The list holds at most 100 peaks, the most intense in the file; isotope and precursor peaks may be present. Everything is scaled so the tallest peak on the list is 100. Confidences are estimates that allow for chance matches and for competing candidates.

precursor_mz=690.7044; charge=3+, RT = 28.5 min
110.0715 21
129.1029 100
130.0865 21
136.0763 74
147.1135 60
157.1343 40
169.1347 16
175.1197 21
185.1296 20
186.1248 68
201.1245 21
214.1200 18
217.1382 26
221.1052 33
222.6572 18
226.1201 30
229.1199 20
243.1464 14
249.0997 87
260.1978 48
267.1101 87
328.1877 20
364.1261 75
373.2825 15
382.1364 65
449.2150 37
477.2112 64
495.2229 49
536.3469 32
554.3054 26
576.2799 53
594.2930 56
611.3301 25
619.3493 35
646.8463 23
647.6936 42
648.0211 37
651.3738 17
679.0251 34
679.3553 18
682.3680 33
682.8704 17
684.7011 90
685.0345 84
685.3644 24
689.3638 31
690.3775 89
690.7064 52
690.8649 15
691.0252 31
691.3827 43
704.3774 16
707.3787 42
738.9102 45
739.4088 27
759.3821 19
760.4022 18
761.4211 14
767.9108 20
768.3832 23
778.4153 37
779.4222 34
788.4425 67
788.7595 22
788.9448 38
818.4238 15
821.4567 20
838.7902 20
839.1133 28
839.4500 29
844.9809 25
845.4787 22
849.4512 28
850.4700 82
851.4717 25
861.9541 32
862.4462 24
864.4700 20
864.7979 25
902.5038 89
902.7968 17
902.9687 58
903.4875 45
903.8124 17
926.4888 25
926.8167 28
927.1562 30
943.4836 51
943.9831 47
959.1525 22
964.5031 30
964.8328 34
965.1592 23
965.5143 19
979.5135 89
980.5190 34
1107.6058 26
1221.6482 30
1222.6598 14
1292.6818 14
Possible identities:
- EHDIVLAANKEAQDYLLK, 99%
Modified residues: none; Chemical formula: C92H148N24O30; Bonds covered: 16 of 17; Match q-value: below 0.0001; Organism: Nitratidesulfovibrio vulgaris; Measured neutral mass: 2069.091 Da; Residues the ladder does not order: A12-Q13
Marked peaks: 110.0715 (imm. H), 129.1029 (y1-H2O), 130.0865 (y1-NH3), 136.0763 (imm. Y), 147.1135 (y1), 157.1343 (LA-CO internal), 185.1296 (LA internal), 201.1245 (DI-CO internal), 229.1199 (DI internal), 243.1464 (NK internal), 249.0997 (b2-H2O), 260.1978 (y2), 267.1101 (b2), 328.1877 (DIV internal), 364.1261 (b3-H2O), 373.2825 (y3), 382.1364 (b3), 477.2112 (b4-H2O), 495.2229 (b4), 536.3469 (y4), 554.3054 (y9²⁺), 576.2799 (b5-H2O), 594.2930 (b5), 611.3301 (y10²⁺), 646.8463 (y11²⁺), 647.6936 (y17³⁺), 651.3738 (y5), 682.3680 (y12²⁺), 682.8704 (y12²⁺ 13C), 684.7011 (precursor-H2O³⁺), 685.0345 (precursor-H2O³⁺ 13C), 685.3644 (precursor-H2O³⁺ 13C2), 690.7064 (precursor³⁺), 707.3787 (b6), 738.9102 (y13²⁺), 739.4088 (y13²⁺ 13C), 760.4022 (b7-H2O), 761.4211 (y6-H2O), 778.4153 (b7), 779.4222 (b7 13C), 788.4425 (y14²⁺), 788.9448 (y14²⁺ 13C), 821.4567 (a8), 844.9809 (y15²⁺), 845.4787 (y15²⁺ 13C), 849.4512 (b8), 850.4700 (y7), 851.4717 (y7 13C), 902.5038 (y16²⁺), 979.5135 (y8), 980.5190 (y8 13C), 1107.6058 (y9), 1221.6482 (y10), 1222.6598 (y10 13C), 1292.6818 (y11)

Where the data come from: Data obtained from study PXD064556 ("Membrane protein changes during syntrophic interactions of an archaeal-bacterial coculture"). The study's record names Nitratidesulfovibrio vulgaris str. Hildenborough and Methanococcus maripaludis S2. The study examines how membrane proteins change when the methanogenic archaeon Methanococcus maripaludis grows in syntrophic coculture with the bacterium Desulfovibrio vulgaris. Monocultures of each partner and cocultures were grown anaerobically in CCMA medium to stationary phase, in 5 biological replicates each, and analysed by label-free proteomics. Experimental condition: material: whole cells; medium: CCMA medium, anaerobic, 37 °C; time: stationary phase. Digest: trypsin. Precursors were fragmented using HCD; instrument: Orbitrap Exploris 480.